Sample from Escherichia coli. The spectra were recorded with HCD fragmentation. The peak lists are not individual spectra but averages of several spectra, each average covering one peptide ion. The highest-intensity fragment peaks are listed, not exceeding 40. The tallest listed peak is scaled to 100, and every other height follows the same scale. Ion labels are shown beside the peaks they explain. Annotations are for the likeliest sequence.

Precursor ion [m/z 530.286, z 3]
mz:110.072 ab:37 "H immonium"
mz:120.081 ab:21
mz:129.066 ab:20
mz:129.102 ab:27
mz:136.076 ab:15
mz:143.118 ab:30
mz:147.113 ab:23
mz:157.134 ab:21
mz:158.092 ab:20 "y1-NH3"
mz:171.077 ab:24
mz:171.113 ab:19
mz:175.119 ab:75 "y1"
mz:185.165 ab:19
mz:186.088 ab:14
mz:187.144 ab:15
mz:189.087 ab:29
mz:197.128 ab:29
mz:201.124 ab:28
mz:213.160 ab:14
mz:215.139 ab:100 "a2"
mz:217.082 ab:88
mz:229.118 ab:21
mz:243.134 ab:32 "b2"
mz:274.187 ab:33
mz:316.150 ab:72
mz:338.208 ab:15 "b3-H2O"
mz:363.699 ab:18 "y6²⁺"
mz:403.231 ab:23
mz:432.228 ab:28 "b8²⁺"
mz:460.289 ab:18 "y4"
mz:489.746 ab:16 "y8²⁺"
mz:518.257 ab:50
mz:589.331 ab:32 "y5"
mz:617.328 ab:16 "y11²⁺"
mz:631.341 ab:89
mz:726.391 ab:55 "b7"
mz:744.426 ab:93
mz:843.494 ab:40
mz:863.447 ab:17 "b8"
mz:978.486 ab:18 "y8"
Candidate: ELLAALN[+0.9840]HHETALR (99%)
Mods: deamidation on N7; Formula: C69H113N21O22; Calculated monoisotopic mass: 1587.8369 Da; Explained intensity: 37%; Taxon: Escherichia coli; Order not shown by the fragments: E1-L2, A4-L6, T11-L13